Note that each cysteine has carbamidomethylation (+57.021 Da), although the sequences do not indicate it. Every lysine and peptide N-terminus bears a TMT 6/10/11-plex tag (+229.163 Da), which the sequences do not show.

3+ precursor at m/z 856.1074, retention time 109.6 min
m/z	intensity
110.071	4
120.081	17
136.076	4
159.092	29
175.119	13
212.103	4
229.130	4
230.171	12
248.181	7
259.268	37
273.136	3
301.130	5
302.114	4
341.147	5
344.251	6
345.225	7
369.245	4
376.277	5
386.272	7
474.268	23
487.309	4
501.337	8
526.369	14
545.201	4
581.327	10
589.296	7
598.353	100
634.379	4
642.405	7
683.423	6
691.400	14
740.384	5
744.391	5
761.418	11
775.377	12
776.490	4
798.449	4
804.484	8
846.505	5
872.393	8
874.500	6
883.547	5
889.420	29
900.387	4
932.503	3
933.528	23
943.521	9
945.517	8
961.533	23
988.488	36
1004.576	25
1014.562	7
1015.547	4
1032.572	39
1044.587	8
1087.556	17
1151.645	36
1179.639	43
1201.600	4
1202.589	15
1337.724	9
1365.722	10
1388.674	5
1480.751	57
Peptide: RPDYISAFWNVVNWDEVAR
Probability: 0.99
Chemical formula: C116[13C]4H173N30[15N]O32
Monoisotopic mass: 2565.2967 Da
Mass error: +1.4 ppm
Intensity explained: 68%
Backbone bonds with an ion: 16 of 18
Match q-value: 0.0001
Protein match: Superoxide dismutase [Mn] (sodA, P54375)
Taxon: Bacillus subtilis
Residues the ladder does not order: P2-D3, V17-A18
Fragment assignments: y1 +R = 175.119, y3 +VA = 345.225, y4 +E = 474.268, y5 +D = 589.296, y6 +W = 775.377, y7 +N = 889.420, y8 +V = 988.488, y9 +V = 1087.556, y10 +N = 1201.600, b1 +R = 386.272, b3 +PD = 598.353, b4 +Y = 761.418, b5 +I = 874.500, b6 +S = 961.533, b7 +A = 1032.572, b8 +F = 1179.639, b9 +W = 1365.722, b10²⁺ +N = 740.384, y2-NH3 = 229.130, y7-NH3 = 872.393, b3-NH3 = 581.327, b4-NH3 = 744.391, b6-H2O = 943.521, b7-H2O = 1014.562, b7-NH3 = 1015.547, a5 = 846.505, a7 = 1004.576, a8 = 1151.645, a9 = 1337.724, int(WN-CO) = 273.136, int(WN) = 301.130, int(WD) = 302.114, int(NWDE) = 545.201, F immonium = 120.081, Y immonium = 136.076, W immonium = 159.092, whole tag = 230.171

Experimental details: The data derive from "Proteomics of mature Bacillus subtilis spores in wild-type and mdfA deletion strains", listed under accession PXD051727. Source organism: Bacillus subtilis PY79. Sample details: strain: PY79; material: mature spores; extract: high pH reversed-phase peptide fraction; fraction: 6. Enzymatic digestion was performed using trypsin. The instrument used was Orbitrap Fusion.